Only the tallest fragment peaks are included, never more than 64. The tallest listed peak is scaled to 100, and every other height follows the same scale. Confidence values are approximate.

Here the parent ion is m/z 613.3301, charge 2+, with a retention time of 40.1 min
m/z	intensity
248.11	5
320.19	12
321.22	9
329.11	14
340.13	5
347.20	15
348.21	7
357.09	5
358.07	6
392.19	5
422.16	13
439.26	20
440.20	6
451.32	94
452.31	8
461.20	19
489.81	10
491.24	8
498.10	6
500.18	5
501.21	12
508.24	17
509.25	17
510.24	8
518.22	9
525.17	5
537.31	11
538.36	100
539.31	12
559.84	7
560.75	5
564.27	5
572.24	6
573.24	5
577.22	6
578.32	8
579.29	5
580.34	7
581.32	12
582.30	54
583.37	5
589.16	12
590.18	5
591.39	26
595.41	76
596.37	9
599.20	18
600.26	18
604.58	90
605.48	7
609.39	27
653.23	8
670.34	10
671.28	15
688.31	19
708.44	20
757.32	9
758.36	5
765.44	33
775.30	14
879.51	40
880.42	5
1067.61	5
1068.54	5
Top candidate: C(+57.02)SVNGVASK(+304.21) - 99%
Modifications: carbamidomethylation on C1 and a TMTpro tag on K9
Elemental formula: C44[13C]7H89N13[15N]2O17S
Monoisotopic mass: 1224.6457 Da
Intensity explained: 59%
Source protein: Methylcrotonoyl-CoA carboxylase subunit alpha, mitochondrial (MCCC1, Q96RQ3)
Peak assignments: 248.11 b2, 329.11 b3-H2O, 347.20 b3, 451.32 y1, 452.31 y1+i, 461.20 b4, 489.81 y7^2, 500.18 b5-H2O, 501.21 b5-NH3, 518.22 b5, 538.36 y2, 539.31 y2+i, 591.39 y3-H2O, 599.20 b6-H2O, 604.58 parent-H2O^2, 609.39 y3, 670.34 b7-H2O, 671.28 b7-NH3, 688.31 b7, 708.44 y4, 757.32 b8-H2O, 765.44 y5, 775.30 b8, 879.51 y6, 880.42 y6+i

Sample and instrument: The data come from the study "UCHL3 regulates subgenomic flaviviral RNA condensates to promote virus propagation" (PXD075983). The sample comes from Homo sapiens. Experimental condition: strain: HEK293; material: streptavidin pulldown of cell lysate; extract: biotinylated proteins (BASU proximity labelling, streptavidin enrichment); mixed conditions: ZIKV sfRNA-BoxB or control RNA motif, Zika virus or mock infection. The proteins underwent trypsin digestion. The instrument in this experiment was Q Exactive HF; ions were fragmented by CID. Expect fragment mass errors of up to 0.5 m/z.